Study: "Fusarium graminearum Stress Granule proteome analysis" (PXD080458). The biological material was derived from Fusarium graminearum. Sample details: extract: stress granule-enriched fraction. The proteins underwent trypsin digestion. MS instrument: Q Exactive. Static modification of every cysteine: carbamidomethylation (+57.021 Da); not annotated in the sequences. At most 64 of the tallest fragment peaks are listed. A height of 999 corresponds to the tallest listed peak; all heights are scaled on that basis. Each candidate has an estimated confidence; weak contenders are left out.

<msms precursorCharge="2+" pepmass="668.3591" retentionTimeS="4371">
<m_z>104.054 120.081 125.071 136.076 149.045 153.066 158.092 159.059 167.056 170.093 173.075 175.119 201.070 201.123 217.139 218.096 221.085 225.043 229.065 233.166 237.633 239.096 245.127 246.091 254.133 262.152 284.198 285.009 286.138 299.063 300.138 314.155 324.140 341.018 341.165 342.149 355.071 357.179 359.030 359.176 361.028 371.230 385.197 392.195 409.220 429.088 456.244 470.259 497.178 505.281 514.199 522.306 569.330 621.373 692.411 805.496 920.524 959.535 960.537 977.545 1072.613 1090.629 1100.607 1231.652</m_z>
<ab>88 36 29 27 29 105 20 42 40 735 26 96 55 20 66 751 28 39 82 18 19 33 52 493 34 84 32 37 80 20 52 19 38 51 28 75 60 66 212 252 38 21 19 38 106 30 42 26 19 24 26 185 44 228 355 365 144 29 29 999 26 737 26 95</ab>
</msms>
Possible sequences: {"NMLGDLAVLFSR": "near certain"}
Share of listed intensity explained: 72%
Cleavages seen: 10 of 11
Order not shown by the fragments: N1-M2
What each peak is:
m/z 175.119: y1
m/z 262.152: y2
m/z 409.220: y3
m/z 522.306: y4
m/z 621.373: y5
m/z 692.411: y6
m/z 805.496: y7
m/z 920.524: y8
m/z 977.545: y9
m/z 1090.629: y10
m/z 246.091: b2
m/z 359.176: b3
m/z 158.092: y1-NH3
m/z 245.127: y2-NH3
m/z 392.195: y3-NH3
m/z 505.281: y4-NH3
m/z 959.535: y9-H2O
m/z 1072.613: y10-H2O
m/z 229.065: b2-NH3
m/z 341.165: b3-H2O
m/z 342.149: b3-NH3
m/z 514.199: b5-NH3
m/z 218.096: a2
m/z 284.198: int LAV
m/z 286.138: int LGD
m/z 357.179: int GDLA
m/z 104.054: immonium M
m/z 120.081: immonium F
m/z 960.537: y9-H2O 13C